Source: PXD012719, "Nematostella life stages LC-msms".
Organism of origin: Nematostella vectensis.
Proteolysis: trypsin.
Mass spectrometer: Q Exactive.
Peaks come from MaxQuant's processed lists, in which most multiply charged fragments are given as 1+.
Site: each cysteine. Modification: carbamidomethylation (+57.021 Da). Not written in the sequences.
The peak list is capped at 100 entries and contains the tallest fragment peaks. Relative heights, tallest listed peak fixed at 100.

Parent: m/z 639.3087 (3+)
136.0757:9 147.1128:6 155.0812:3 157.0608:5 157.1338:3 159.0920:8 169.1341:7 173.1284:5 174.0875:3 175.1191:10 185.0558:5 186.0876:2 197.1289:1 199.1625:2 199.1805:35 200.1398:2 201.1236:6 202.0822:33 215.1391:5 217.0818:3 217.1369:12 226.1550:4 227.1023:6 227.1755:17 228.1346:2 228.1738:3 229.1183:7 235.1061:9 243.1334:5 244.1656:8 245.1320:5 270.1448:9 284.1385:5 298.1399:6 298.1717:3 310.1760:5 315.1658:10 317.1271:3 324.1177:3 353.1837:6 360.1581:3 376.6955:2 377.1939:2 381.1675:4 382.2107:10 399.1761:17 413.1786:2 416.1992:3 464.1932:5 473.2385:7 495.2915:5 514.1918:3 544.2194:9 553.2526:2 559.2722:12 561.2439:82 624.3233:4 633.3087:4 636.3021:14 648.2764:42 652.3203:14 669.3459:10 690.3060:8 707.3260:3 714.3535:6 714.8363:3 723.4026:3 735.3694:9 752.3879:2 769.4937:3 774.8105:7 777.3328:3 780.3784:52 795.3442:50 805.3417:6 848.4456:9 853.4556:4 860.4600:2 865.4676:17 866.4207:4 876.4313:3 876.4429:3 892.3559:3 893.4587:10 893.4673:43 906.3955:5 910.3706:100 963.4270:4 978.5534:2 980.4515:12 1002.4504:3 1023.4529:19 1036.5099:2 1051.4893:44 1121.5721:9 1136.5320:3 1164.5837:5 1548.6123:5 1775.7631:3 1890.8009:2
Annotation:
y1 +R: 175.1191
y3 +CE: 464.1932
y4 +P: 561.2439
y5 +S: 648.2764
y6 +F: 795.3442
y7 +D: 910.3706
y8 +I: 1023.4529
y9 +L: 1136.5320
b3 +FNH: 399.1761
b5 +PG: 553.2526
b6 +V: 652.3203
b7 +Q: 780.3784
b8 +L: 893.4587
b10 +ID: 1121.5721
y4-NH3: 544.2194
y6-H2O: 777.3328
y7-H2O: 892.3559
b3-H2O: 381.1675
b8-NH3: 876.4313
a6: 624.3233
a7: 752.3879
a8: 865.4676
p-H2O+++: 633.3087
int. PG: 155.0812
int. LI-CO: 199.1805
int. VQ-CO: 200.1398
int. ID-CO: 201.1236
int. LI: 227.1755
int. VQ: 228.1346
int. ID: 229.1183
int. FS: 235.1061
int. PGVQ: 382.2107
int. PGVQL: 495.2915
Leading candidate: FNHPGVQLIDFSPCER - near certain, 99%
Mods: only the fixed ones; Molecular formula: C85H126N24O25S; Calculated mass: 1914.9047 Da; Error: -0.2 ppm; Share of listed intensity explained: 56%; Backbone bonds with an ion: 11 of 15; From protein: RRM domain-containing protein (NEMVEDRAFT_v1g113484, A7SCN6); Residues whose order the peaks leave open: F1-H3, P4-G5, C14-E15